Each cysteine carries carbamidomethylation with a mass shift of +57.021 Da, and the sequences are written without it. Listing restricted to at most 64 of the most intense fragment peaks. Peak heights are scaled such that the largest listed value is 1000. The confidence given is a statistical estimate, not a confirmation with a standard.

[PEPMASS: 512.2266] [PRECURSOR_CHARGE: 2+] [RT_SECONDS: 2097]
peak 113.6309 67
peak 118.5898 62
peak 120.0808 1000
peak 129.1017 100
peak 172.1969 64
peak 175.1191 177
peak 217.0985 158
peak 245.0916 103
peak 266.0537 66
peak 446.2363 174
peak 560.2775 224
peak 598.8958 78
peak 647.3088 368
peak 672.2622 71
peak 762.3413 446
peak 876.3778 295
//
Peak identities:
175.1191 → y1 +R
446.2363 → y4 +GVD
560.2775 → y5 +N
647.3088 → y6 +S
762.3413 → y7 +D
876.3778 → y8 +N
245.0916 → b2-NH3
120.0808 → immonium F
Possible peptides:
1. FNDSNGVDR (confidence 99%)
Calculated monoisotopic mass: 1022.4417 Da | Error: -3.0 ppm | Explained intensity: 81% | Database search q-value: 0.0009 | Protein's organism: Saccharomyces cerevisiae | Precursor neutral mass: 1022.439 Da | Order not fixed by the main ion series: G6-D8

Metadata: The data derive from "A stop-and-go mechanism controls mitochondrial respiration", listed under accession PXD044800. Organism of origin: Saccharomyces cerevisiae. Sample details: material: mitochondria. The protein sample was treated with trypsin for digestion. Spectra from Orbitrap Exploris 480.